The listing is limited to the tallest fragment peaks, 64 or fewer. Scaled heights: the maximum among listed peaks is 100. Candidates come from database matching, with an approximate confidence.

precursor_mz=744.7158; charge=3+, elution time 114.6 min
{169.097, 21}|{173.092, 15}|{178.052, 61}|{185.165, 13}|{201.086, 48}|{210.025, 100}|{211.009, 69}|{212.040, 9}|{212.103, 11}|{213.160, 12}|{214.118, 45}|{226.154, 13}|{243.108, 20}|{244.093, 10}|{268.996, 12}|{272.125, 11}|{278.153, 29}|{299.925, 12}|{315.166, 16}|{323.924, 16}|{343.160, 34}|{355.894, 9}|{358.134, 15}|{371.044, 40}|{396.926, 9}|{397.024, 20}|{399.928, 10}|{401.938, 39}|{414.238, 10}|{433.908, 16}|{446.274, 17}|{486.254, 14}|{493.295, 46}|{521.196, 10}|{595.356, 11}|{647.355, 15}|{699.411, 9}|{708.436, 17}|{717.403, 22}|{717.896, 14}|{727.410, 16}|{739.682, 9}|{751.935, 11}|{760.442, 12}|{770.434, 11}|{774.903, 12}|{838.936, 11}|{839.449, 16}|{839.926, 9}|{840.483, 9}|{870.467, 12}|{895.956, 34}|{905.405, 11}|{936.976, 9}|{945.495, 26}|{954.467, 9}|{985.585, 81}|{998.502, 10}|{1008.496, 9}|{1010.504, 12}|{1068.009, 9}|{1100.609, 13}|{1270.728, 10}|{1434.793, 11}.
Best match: AAAEVNQDYGLDPKIANAIMK (confident)
Chemical formula: C97H158N26O32S
Theoretical neutral mass: 2231.1256 Da
Precursor mass error: -0.0 ppm
Matched intensity: 36%
Backbone bonds with an ion: 12 of 20
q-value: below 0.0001
Protein's organism: Homo sapiens
Neutral mass: 2231.126 Da
Residues whose order the peaks leave open: G10-L11, P13-K14, A16-I19, M20-K21
Fragment annotation:
214.118 → b_3
272.125 → internal AAE
278.153 → y_2
315.166 → a_4
343.160 → b_4
358.134 → internal NQD
493.295 → y_9++
521.196 → internal NQDY
595.356 → internal PKIANA
647.355 → y_6
717.403 → y_13++
760.442 → y_7
774.903 → y_14++
838.936 → y_15++
895.956 → y_16++
936.976 → y_17-NH3++
945.495 → y_17++
985.585 → y_9
1100.609 → y_10
1270.728 → y_12

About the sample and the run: The study's record names Homo sapiens and Mus musculus. Proteolysis: trypsin. Tandem mass spectra were obtained on Q Exactive.